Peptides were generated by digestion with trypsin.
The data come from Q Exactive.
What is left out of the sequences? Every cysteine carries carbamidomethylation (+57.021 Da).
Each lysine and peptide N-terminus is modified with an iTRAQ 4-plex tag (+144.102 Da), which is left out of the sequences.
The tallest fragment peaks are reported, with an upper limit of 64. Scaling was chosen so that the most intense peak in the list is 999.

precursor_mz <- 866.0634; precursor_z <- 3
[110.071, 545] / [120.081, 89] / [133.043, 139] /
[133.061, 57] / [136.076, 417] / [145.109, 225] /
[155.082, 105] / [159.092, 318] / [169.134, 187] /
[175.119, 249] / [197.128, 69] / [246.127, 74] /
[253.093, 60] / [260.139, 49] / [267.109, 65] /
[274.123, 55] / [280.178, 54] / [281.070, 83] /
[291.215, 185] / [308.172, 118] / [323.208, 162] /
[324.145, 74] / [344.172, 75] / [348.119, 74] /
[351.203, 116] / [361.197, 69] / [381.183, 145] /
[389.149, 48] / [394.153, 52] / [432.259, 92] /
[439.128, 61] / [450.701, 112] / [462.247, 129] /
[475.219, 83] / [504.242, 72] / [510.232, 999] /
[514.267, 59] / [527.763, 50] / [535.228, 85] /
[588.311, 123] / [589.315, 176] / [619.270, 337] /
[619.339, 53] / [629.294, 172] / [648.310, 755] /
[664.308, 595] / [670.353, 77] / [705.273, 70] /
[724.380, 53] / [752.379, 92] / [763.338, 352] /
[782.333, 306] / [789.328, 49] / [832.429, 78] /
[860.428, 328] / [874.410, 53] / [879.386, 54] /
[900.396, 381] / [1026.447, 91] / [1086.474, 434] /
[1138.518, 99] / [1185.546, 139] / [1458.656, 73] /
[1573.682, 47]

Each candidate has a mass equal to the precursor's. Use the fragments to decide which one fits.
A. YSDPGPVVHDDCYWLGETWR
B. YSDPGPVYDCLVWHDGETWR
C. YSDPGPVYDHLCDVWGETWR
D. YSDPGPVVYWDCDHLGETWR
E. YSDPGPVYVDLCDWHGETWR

B, which is YSDPGPVYDCLVWHDGETWR. Looking at matched b and y ions, we get 8 for A, 16 for B, 11 for C, 8 for D and 10 for E.

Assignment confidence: 0.99
Assigned peaks: 175.119 = y1; 361.197 = y2; 462.247 = y3; 648.310 = y5; 763.338 = y6; 900.396 = y7; 450.701 = y7^2; 1086.474 = y8; 1185.546 = y9; 1458.656 = y11; 1573.682 = y12; 308.172 = b1; 510.232 = b3; 664.308 = b5; 860.428 = b7; 1138.518 = b9; 344.172 = y2-17; 535.228 = y8-17^2; 280.178 = a1; 832.429 = a7; 155.082 = int. PG; 169.134 = int. PV-28; 197.128 = int. PV; 246.127 = int. CL-28; 253.093 = int. HD; 274.123 = int. CL; 324.145 = int. WH; 351.203 = int. PGPV; 389.149 = int. DCL; 439.128 = int. YDC; 475.219 = int. PVYD; 514.267 = int. PGPVY; 629.294 = int. PGPVYD; 110.071 = immonium H; 133.043 = immonium C(cam); 136.076 = immonium Y; 159.092 = immonium W; 145.109 = whole tag